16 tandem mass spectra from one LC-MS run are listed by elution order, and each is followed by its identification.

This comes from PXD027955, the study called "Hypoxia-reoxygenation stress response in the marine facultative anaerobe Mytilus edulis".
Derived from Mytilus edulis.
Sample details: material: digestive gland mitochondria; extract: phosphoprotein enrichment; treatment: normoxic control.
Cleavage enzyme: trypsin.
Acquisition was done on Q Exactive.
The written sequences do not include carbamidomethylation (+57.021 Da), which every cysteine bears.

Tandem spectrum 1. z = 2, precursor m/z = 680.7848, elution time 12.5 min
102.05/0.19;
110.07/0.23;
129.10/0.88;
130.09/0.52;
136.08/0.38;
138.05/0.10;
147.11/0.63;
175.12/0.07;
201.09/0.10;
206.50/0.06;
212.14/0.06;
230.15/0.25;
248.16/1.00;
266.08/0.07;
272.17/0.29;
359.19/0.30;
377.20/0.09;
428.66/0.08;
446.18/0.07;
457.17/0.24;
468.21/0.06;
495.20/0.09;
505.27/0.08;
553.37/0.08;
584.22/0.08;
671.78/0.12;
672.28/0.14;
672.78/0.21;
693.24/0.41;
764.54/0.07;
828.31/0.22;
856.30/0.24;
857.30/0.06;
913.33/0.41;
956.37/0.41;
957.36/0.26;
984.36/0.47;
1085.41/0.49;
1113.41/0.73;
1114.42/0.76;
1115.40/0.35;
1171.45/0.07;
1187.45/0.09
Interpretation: RCESCYGAETK
Confidence: 0.99
Marked peaks:
147.11	y1
248.16	y2
377.20	y3
446.18	b3
693.24	b5
856.30	b6
428.66	b6++
913.33	b7
457.17	b7++
984.36	b8
1113.41	b9
129.10	y1-H2O
130.09	y1-NH3
230.15	y2-H2O
359.19	y3-H2O
828.31	a6
956.37	a8
1085.41	a9
671.78	precursor-H2O++
201.09	internal AE
102.05	imm. E
136.08	imm. Y
672.28	precursor-H2O++ 13C
672.78	precursor-H2O++ 13C2
1114.42	b9 13C

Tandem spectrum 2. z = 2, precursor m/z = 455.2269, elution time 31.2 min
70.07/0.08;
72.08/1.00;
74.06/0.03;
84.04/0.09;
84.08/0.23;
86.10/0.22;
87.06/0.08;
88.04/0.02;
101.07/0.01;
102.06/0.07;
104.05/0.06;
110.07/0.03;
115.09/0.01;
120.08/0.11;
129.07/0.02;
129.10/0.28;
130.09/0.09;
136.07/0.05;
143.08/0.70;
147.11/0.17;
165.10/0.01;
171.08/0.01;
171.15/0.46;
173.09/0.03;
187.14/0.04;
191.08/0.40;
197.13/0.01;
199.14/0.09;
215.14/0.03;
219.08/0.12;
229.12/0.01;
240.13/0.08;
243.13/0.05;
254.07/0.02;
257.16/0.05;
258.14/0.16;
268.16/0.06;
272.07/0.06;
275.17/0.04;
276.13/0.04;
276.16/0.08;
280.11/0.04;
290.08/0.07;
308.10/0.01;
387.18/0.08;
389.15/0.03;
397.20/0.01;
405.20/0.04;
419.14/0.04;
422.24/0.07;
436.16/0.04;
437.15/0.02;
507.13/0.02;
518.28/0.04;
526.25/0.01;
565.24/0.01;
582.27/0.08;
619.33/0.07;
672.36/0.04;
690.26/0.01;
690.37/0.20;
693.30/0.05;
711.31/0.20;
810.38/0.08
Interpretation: VVECFQK
Confidence: 0.99
Marked peaks:
147.11	y1
275.17	y2
422.24	y3
582.27	y4
711.31	y5
810.38	y6
199.14	b2
129.10	y1-H2O
130.09	y1-NH3
257.16	y2-H2O
258.14	y2-NH3
565.24	y4-NH3
693.30	y5-H2O
171.15	a2
229.12	internal VE
272.07	internal EC-H2O
276.13	internal FQ
280.11	internal CF-CO
290.08	internal EC
308.10	internal CF
389.15	internal VEC
419.14	internal ECF-H2O
436.16	internal CFQ
437.15	internal ECF
72.08	imm. V
84.04	imm. E-H2O
84.08	imm. K-NH3
101.07	imm. Q
102.06	imm. E
120.08	imm. F

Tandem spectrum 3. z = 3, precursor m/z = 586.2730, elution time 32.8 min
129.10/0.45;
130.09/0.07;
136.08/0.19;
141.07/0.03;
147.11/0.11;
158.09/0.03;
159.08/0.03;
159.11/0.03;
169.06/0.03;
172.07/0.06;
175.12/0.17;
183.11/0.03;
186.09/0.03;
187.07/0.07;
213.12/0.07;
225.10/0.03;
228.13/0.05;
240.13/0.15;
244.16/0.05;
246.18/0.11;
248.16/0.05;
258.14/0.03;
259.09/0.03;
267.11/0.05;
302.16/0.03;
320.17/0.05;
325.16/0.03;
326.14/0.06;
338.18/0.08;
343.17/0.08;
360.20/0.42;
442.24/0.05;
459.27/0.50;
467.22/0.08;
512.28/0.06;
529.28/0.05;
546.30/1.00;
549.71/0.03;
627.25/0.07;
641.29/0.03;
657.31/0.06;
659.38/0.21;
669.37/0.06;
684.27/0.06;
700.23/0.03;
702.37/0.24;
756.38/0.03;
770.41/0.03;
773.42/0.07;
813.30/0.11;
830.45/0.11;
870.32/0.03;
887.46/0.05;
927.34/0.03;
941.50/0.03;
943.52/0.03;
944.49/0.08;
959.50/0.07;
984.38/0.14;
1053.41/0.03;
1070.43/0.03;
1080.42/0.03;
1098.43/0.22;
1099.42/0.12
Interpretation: LSHECGEGGGNLSVGQR
Confidence: 0.99
Marked peaks:
175.12	y1
360.20	y3
459.27	y4
546.30	y5
659.38	y6
773.42	y7
830.45	y8
887.46	y9
944.49	y10
338.18	b3
467.22	b4
627.25	b5
684.27	b6
984.38	b10
1098.43	b11
549.71	b11++
158.09	y1-NH3
343.17	y3-NH3
442.24	y4-NH3
529.28	y5-NH3
183.11	b2-H2O
320.17	b3-H2O
1080.42	b11-H2O
1070.43	a11
159.08	internal GE-CO
169.06	internal GE-H2O
172.07	internal GN
186.09	internal GQ
187.07	internal GE
225.10	internal SH
228.13	internal NL
267.11	internal HE

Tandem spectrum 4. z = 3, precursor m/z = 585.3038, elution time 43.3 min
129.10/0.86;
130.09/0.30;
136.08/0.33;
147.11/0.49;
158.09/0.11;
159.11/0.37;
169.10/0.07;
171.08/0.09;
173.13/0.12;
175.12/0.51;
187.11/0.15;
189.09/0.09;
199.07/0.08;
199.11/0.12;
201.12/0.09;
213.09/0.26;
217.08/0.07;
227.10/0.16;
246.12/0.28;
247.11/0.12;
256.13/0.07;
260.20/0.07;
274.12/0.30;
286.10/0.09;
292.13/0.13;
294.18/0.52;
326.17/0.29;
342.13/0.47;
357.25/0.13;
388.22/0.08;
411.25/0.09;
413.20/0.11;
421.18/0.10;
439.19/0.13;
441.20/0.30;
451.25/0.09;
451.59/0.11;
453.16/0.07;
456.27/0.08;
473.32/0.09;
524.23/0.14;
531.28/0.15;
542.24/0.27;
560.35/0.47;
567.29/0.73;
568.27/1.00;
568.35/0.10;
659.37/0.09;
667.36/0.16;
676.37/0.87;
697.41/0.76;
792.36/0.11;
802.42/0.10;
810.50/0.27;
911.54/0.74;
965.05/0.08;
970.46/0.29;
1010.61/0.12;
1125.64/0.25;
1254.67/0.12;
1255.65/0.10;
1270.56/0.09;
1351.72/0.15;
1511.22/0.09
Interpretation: VSSEPEDVTIHSGLKR
Confidence: 0.90
Marked peaks:
175.12	y1
473.32	y4
560.35	y5
697.41	y6
810.50	y7
911.54	y8
456.27	y8++
1010.61	y9
1125.64	y10
1254.67	y11
1351.72	y12
676.37	y12++
187.11	b2
158.09	y1-NH3
667.36	y12-H2O++
169.10	b2-H2O
256.13	b3-H2O
159.11	a2
342.13	internal PED
441.20	internal PEDV
542.24	internal PEDVT

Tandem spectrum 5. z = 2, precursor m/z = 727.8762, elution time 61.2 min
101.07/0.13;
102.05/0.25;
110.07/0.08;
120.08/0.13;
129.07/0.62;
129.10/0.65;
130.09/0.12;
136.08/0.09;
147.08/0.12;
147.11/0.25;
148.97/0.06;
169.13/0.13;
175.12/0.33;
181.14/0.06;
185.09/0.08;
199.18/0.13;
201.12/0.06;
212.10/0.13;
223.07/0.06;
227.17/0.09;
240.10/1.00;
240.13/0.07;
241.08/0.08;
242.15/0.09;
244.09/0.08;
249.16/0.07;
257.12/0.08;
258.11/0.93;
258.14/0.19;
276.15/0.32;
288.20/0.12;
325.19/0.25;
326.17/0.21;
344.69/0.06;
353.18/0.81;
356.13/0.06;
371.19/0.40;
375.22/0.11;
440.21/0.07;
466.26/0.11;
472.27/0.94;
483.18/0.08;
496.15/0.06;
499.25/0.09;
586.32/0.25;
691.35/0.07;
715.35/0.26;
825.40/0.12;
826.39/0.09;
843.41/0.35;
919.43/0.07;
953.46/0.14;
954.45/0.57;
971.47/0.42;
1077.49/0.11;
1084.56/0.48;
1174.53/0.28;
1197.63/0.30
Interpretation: EQLLQQENPVEK
Confidence: 0.99
Marked peaks:
147.11	y1
276.15	y2
375.22	y3
472.27	y4
586.32	y5
715.35	y6
843.41	y7
971.47	y8
1084.56	y9
1197.63	y10
258.11	b2
371.19	b3
129.10	y1-H2O
130.09	y1-NH3
258.14	y2-H2O
825.40	y7-H2O
826.39	y7-NH3
953.46	y8-H2O
954.45	y8-NH3
240.10	b2-H2O
241.08	b2-NH3
353.18	b3-H2O
466.26	b4-H2O
102.05	a1
199.18	internal LL-CO
212.10	internal NP
227.17	internal LL
242.15	internal QL
244.09	internal EN
257.12	internal QQ
326.17	internal PVE
440.21	internal ENPV
499.25	internal LQQE
101.07	imm. Q

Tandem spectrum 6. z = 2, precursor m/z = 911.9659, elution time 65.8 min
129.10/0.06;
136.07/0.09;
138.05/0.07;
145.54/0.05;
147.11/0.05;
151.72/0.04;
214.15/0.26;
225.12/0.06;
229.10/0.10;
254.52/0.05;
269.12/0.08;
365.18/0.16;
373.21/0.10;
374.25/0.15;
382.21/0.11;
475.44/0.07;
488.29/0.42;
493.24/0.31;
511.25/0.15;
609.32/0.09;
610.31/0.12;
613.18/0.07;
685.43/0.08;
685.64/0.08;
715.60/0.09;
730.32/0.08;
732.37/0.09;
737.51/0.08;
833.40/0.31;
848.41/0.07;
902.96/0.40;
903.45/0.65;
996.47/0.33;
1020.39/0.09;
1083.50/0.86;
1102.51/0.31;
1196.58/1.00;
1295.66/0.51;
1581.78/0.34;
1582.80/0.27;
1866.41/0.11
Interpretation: QLGTQVLSYTENDRAK
Confidence: 0.99
Marked peaks:
147.11	y1
374.25	y3
732.37	y6
833.40	y7
996.47	y8
1083.50	y9
1196.58	y10
1295.66	y11
1581.78	y14
129.10	y1-H2O
225.12	b2-NH3
382.21	b4-H2O
511.25	b5-NH3
609.32	b6-H2O
610.31	b6-NH3
214.15	a2
902.96	precursor-H2O++
903.45	precursor-NH3++
136.07	imm. Y

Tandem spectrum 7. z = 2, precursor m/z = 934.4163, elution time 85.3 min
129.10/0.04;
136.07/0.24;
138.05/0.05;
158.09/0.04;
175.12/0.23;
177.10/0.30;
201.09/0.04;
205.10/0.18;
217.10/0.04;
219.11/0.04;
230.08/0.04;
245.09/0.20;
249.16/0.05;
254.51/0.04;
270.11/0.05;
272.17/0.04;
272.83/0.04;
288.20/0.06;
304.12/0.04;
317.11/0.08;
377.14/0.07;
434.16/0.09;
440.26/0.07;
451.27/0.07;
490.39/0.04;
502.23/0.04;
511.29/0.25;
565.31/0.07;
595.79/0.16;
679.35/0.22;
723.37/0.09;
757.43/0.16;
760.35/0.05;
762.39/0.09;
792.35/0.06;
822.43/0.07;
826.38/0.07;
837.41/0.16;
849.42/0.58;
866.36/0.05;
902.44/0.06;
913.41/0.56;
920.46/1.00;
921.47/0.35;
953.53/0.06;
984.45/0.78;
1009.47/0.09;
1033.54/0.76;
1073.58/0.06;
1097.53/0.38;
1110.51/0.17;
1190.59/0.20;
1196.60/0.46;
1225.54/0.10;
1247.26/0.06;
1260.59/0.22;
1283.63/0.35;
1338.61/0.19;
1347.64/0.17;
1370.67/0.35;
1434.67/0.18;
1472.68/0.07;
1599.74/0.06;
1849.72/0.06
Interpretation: GFGGDSSYLASM[Oxidation]NNYIR
Confidence: 0.99
Marked peaks:
175.12	y1
288.20	y2
451.27	y3
565.31	y4
679.35	y5
826.38	y6
913.41	y7
984.45	y8
1097.53	y9
1260.59	y10
1347.64	y11
1434.67	y12
205.10	b2
434.16	b5
158.09	y1-NH3
762.39	y6-CH4SO
849.42	y7-CH4SO
920.46	y8-CH4SO
1033.54	y9-CH4SO
1196.60	y10-CH4SO
1283.63	y11-CH4SO
1370.67	y12-CH4SO
866.36	b9-H2O
177.10	a2
230.08	internal GGD
317.11	internal GGDS
377.14	internal FGGD
136.07	imm. Y

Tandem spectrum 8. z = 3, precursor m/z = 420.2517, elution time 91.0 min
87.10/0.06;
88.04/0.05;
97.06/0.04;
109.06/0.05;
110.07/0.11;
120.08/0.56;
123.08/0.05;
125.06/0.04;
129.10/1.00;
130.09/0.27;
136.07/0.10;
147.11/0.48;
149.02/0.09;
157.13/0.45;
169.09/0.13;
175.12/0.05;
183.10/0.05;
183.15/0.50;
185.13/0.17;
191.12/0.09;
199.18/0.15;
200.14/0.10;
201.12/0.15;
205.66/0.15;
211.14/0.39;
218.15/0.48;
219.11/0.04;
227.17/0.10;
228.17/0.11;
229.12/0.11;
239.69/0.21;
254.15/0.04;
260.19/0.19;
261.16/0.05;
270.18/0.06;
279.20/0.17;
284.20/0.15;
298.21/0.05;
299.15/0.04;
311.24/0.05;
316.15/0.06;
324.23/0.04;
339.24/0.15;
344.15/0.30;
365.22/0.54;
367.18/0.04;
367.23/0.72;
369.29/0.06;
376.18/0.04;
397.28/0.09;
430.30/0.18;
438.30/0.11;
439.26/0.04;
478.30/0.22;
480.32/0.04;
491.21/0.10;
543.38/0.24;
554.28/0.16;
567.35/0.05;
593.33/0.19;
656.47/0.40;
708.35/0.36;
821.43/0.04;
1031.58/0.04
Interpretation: VKPIIDDIFAK
Confidence: 0.99
Marked peaks:
147.11	y1
218.15	y2
365.22	y3
478.30	y4
593.33	y5
708.35	y6
821.43	y7
1031.58	y9
228.17	b2
438.30	b4
129.10	y1-H2O
130.09	y1-NH3
200.14	y2-H2O
201.12	y2-NH3
211.14	b2-NH3
439.26	b8-NH3++
324.23	internal PII
339.24	internal KPI
344.15	internal IDD
376.18	internal DIF
554.28	internal PIIDD
88.04	imm. D
120.08	imm. F

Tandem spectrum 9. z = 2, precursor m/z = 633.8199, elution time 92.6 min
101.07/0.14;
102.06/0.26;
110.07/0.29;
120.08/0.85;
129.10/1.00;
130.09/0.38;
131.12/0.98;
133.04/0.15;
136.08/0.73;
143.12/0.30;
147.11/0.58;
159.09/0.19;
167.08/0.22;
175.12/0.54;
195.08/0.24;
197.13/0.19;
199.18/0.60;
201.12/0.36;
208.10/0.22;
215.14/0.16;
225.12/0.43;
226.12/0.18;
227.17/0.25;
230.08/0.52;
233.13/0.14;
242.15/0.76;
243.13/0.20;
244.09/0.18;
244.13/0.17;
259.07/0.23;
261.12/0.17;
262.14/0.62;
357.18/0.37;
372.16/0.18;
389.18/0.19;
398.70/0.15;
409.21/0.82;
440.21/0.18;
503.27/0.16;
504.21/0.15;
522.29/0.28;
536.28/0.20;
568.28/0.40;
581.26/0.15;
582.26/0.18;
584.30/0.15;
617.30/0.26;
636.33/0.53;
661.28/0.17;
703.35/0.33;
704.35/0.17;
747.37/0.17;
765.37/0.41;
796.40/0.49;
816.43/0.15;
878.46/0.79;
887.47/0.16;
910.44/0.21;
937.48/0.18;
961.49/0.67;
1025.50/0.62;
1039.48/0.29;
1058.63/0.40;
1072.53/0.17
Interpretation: LQM[Oxidation]LENIFDK
Confidence: 0.90
Marked peaks:
147.11	y1
262.14	y2
409.21	y3
522.29	y4
636.33	y5
765.37	y6
878.46	y7
1025.50	y8
242.15	b2
389.18	b3
129.10	y1-H2O
130.09	y1-NH3
244.13	y2-H2O
747.37	y6-H2O
961.49	y8-CH4SO
568.28	y9-H2O++
225.12	b2-NH3
372.16	b3-NH3
357.18	internal LEN
504.21	internal M[Oxidation]LEN
101.07	imm. Q
102.06	imm. E
120.08	imm. F

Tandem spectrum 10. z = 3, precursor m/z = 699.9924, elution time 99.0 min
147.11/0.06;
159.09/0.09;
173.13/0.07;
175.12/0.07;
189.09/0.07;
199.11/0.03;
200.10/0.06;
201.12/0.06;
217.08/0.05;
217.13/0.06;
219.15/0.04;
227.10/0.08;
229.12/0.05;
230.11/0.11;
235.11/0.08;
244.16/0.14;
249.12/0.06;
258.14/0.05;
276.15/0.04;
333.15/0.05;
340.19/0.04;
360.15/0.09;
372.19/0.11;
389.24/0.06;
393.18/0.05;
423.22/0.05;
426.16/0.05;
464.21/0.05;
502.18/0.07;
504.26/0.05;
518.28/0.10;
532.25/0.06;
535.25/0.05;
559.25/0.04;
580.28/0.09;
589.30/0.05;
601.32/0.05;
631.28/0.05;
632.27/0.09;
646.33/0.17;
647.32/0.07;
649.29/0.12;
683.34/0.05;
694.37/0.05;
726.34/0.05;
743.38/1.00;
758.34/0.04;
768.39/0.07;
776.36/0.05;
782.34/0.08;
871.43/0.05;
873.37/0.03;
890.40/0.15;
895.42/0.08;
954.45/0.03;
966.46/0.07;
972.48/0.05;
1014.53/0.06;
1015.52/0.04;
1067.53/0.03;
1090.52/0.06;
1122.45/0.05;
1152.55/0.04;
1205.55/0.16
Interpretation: TQYAANPFDSINEEEIEK
Confidence: 0.99
Marked peaks:
147.11	y1
276.15	y2
389.24	y3
518.28	y4
647.32	y5
776.36	y6
890.40	y7
1090.52	y9
1205.55	y10
230.11	b2
393.18	b3
464.21	b4
535.25	b5
649.29	b6
258.14	y2-H2O
873.37	y7-NH3
631.28	b6-H2O
632.27	b6-NH3
360.15	internal PFD
502.18	internal NEEE

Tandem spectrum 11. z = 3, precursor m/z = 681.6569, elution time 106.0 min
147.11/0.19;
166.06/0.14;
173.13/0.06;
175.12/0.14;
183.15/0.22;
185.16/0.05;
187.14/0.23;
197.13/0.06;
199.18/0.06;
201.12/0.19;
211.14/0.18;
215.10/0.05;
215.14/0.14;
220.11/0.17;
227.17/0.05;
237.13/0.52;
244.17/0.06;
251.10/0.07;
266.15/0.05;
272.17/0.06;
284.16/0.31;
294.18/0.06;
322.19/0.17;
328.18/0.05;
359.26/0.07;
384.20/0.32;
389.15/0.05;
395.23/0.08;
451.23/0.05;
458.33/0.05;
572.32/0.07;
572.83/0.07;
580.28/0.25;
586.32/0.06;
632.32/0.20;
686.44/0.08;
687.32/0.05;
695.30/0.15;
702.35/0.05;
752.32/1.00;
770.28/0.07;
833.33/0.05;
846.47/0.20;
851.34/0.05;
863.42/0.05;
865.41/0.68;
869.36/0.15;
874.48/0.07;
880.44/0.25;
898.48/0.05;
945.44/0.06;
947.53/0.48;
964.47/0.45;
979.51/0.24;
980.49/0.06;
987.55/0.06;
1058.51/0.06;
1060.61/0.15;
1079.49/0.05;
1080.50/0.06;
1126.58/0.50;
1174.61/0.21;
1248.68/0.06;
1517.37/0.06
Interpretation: YSSSTEDVPIVIGDEEFR
Confidence: 0.99
Marked peaks:
175.12	y1
322.19	y2
451.23	y3
580.28	y4
695.30	y5
752.32	y6
865.41	y7
964.47	y8
1174.61	y10
251.10	b2
770.28	b7
869.36	b8
1079.49	b10
851.34	b8-H2O
1080.50	b10 13C

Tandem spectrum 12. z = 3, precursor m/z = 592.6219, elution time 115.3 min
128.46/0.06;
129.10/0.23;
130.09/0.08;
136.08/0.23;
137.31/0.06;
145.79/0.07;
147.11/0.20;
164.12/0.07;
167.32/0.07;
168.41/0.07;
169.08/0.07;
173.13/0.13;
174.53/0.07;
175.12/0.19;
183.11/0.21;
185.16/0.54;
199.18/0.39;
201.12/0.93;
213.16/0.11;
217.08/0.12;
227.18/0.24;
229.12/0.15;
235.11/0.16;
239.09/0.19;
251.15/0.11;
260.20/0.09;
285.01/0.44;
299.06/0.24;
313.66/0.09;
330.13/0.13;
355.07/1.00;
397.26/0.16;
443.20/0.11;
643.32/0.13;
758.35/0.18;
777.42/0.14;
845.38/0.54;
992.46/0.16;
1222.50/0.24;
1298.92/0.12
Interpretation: EVILVDDFSDMDHLK
Confidence: 0.99
Marked peaks:
147.11	y1
260.20	y2
397.26	y3
643.32	y5
758.35	y6
845.38	y7
992.46	y8
1222.50	y10
229.12	b2
129.10	y1-H2O
130.09	y1-NH3
201.12	a2
330.13	internal VDD

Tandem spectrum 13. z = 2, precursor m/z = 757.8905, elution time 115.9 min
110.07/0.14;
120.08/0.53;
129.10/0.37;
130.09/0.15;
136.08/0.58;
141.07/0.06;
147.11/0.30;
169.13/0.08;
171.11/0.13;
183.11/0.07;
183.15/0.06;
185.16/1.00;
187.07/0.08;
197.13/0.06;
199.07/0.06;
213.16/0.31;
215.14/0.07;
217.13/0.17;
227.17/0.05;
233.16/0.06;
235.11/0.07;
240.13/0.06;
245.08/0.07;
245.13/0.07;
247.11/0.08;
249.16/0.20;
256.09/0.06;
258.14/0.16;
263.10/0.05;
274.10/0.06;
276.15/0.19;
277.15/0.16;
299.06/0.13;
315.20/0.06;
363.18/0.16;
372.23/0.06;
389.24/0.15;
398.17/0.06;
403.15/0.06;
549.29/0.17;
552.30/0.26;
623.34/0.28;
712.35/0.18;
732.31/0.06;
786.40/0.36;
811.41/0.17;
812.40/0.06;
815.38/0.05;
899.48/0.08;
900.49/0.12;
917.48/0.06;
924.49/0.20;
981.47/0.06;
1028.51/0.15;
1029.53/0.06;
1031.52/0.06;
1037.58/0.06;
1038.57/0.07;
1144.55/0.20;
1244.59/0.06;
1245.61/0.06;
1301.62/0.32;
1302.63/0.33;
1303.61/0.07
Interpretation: SGEGFLLVYSVTDK
Confidence: 0.99
Marked peaks:
147.11	y1
363.18	y3
549.29	y5
712.35	y6
811.41	y7
924.49	y8
1037.58	y9
274.10	b3
129.10	y1-H2O
130.09	y1-NH3
256.09	b3-H2O
120.08	imm. F
136.08	imm. Y
Probable co-eluting peptide: VLGTDELYAYIEK, 2+, precursor 757.39. Ions: b2 213.16, y2 276.15, y3 389.24, y4 552.30, y5 623.34, y6 786.40, y7 899.48, y10 1244.59, y11 1301.62

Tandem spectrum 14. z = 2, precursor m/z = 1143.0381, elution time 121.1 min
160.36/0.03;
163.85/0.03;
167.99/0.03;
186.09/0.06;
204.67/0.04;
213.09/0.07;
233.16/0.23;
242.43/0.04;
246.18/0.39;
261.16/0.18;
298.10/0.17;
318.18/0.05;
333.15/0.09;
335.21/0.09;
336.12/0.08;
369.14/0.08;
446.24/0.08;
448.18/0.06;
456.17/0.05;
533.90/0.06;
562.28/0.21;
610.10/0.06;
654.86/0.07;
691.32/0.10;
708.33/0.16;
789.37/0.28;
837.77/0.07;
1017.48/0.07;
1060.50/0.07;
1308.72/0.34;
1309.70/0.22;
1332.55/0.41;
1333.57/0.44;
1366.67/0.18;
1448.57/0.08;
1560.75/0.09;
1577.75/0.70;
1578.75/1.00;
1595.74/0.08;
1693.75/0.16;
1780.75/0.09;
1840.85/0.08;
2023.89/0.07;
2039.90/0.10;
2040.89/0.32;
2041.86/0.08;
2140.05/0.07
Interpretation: LFGQFDPDLERFEEGSGDVK
Confidence: 0.90
Marked peaks:
246.18	y2
562.28	y6
691.32	y7
1577.75	y14
789.37	y14++
261.16	b2
318.18	b3
446.24	b4
708.33	b6
2039.90	b18
233.16	a2
333.15	internal FGQ
448.18	internal GQFD
1578.75	y14 13C

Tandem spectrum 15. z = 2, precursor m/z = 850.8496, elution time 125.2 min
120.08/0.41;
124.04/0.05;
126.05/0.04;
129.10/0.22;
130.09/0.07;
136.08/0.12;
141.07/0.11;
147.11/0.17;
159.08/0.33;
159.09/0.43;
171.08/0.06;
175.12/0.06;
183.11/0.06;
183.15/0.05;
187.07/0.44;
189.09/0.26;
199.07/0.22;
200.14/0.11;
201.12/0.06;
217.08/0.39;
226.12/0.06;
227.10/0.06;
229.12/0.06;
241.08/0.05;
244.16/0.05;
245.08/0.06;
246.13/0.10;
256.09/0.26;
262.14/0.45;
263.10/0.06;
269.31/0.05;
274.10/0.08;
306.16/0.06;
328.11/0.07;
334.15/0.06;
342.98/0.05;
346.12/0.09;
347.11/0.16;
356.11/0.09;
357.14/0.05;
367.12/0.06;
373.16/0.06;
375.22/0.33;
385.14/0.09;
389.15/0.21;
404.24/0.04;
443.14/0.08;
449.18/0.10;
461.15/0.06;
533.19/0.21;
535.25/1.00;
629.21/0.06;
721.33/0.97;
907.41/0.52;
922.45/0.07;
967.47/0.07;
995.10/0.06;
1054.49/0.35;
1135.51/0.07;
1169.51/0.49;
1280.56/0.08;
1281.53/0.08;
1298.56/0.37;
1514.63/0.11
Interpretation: GESEEDFWWCIDK
Confidence: 0.99
Marked peaks:
147.11	y1
262.14	y2
375.22	y3
535.25	y4
721.33	y5
907.41	y6
1054.49	y7
1169.51	y8
1298.56	y9
1514.63	y11
187.07	b2
274.10	b3
129.10	y1-H2O
130.09	y1-NH3
1281.53	y9-NH3
256.09	b3-H2O
385.14	b4-H2O
629.21	b6-H2O
159.08	a2
189.09	internal ES-CO
199.07	internal ES-H2O
201.12	internal ID-CO
217.08	internal ES
229.12	internal ID
245.08	internal ED
263.10	internal DF
306.16	internal FW-CO
328.11	internal ESE-H2O
334.15	internal FW
346.12	internal ESE
347.11	internal WC
373.16	internal WW
389.15	internal CID
449.18	internal DFW
461.15	internal SEED
533.19	internal WWC
120.08	imm. F
159.09	imm. W

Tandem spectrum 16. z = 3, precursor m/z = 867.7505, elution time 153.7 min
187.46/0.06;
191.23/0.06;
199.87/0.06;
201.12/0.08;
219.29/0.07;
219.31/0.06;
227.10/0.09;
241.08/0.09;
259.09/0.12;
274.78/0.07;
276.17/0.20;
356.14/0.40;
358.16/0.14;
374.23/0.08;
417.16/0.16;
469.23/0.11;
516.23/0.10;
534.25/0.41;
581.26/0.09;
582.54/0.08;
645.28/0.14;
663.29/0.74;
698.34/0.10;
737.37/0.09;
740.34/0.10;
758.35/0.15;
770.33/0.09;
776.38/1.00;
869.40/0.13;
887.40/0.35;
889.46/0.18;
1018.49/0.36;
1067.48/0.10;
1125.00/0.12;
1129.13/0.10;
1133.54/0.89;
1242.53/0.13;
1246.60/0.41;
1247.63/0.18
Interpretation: TGEEVELEPEEILDELIEEETR
Confidence: 0.99
Marked peaks:
276.17	y2
534.25	y4
663.29	y5
776.38	y6
889.46	y7
1018.49	y8
1133.54	y9
1246.60	y10
417.16	b4
516.23	b5
645.28	b6
758.35	b7
887.40	b8
1242.53	b11
740.34	b7-H2O
869.40	b8-H2O
227.10	internal EP
241.08	internal EE-H2O
259.09	internal EE
356.14	internal EPE
358.16	internal EEV
469.23	internal ELEP